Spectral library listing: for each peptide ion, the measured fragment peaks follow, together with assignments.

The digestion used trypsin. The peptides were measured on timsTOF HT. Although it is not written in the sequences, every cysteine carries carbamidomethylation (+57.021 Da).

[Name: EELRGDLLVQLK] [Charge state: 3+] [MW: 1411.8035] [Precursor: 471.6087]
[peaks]
341.218: 12 = internal-LVQ
341.661: 5 = b6-H2O++
351.164: 4
370.244: 9 = y3-H2O
371.228: 14 = y3-NH3
388.253: 6 = y3
442.238: 10 = internal-LRGD
454.304: 4 = internal-LLVQ
457.598: 4
465.872: 4
487.323: 59 = y4
493.238: 6
510.264: 13 = b4-H2O
521.324: 7 = y9++
521.830: 7 = y9++ isotope
521.840: 4
567.289: 12 = b5-H2O
577.872: 7
600.407: 40 = y5
611.335: 7
628.347: 6
642.386: 13 = y11++
682.316: 100 = b6-H2O
700.324: 8 = b6
777.389: 7
795.403: 55 = b7-H2O
813.401: 14
813.416: 7 = b7
830.357: 6
908.477: 4 = b8-H2O
909.483: 8
926.492: 5 = b8
1154.714: 25 = y10
END
Assignment confidence: confident, 99%

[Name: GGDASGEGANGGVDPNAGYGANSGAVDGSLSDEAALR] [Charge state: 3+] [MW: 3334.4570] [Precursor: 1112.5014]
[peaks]
574.212: 15 = b7
674.340: 16 = y6
681.337: 10
702.268: 27 = b9
724.860: 8
761.374: 14 = y7
761.387: 15
762.385: 23
852.354: 6
874.465: 12 = y8
1018.501: 15
1018.530: 29 = y10
1029.426: 51 = b13
1030.400: 11
1053.422: 11
1096.521: 18 = y23++
1097.011: 33
1106.480: 9 = prec-H2O+++
1106.830: 33 = prec-NH3+++
1133.539: 42 = y11
1144.445: 26 = b14
1154.040: 36 = y24++
1232.071: 7 = y26++
1232.603: 13 = y12
1303.661: 12 = y13
1426.573: 9 = b17
1561.741: 12 = y16
1689.796: 24 = y18
1704.682: 6
1774.739: 9 = b21
1909.901: 71 = y20
1975.787: 18
1975.807: 24 = b23
2103.868: 27 = b25
2183.889: 10
2186.906: 13
2194.014: 42
2201.934: 46
2203.913: 38
2307.050: 100 = y24
2318.935: 17
2374.979: 9 = b28
2443.971: 9 = b29-H2O
2461.990: 8 = b29
2520.144: 26 = y27
2576.083: 9
2636.218: 14
2763.235: 17
3036.356: 6
3048.262: 12 = b35
3161.351: 6 = b36
3300.406: 20
3301.468: 17
3321.439: 30
3339.471: 64
END
Assignment confidence: confident, 99%

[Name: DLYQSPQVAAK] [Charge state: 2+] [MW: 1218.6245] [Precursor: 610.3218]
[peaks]
229.121: 6 = b2
253.575: 6
289.191: 6 = y3
292.127: 12
292.138: 7
384.227: 5
388.260: 9 = y4
452.221: 5
467.263: 8 = internal-PQVAA
554.295: 6
589.256: 7 = b5-H2O
592.803: 8
601.310: 11 = prec-H2O++
613.366: 47 = y6
613.375: 20
657.241: 5
700.400: 100 = y7
701.413: 9
773.378: 5
811.432: 31 = y8-NH3
828.462: 29 = y8
829.450: 14
972.486: 7
973.488: 13
973.504: 13 = y9-H2O
991.514: 40 = y9
991.531: 9
1218.557: 12
1218.617: 24
END
Assignment confidence: confident, 99%

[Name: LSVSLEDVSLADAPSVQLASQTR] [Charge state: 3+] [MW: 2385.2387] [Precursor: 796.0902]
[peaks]
274.139: 3 = internal-SVS
412.213: 6
458.228: 3
491.246: 3
491.256: 27 = y4
493.257: 3
506.291: 3
513.279: 8
526.251: 3
534.796: 5 = y10-H2O++
535.295: 5 = y10-NH3++
537.274: 5
541.266: 3
544.265: 4
557.808: 5
562.295: 37 = y5
579.311: 5
579.322: 10 = y11++
601.284: 3
630.354: 4
672.322: 7
672.843: 4
675.379: 16 = y6
726.372: 4 = b7-H2O
744.379: 7 = b7
785.425: 4 = y7-H2O
785.438: 3
803.435: 27 = y7
804.455: 3
814.411: 3
817.392: 2
825.434: 6 = b8-H2O
825.450: 3
843.439: 10 = b8
869.434: 5
902.507: 5 = y8
904.475: 6
912.477: 11 = b9-H2O
926.429: 4
930.485: 8 = b9
989.543: 5 = y9
1026.550: 6
1086.572: 4
1086.594: 100 = y10
1229.622: 13 = b12
1283.628: 3
1300.672: 7 = b13
1456.756: 4 = y14
1543.817: 8 = y15
1687.764: 5
1824.978: 5 = b18
2000.053: 2 = y19
2087.077: 5 = y20
2099.956: 4
2186.119: 4 = y21
2199.988: 8
END
Assignment confidence: confident, 99%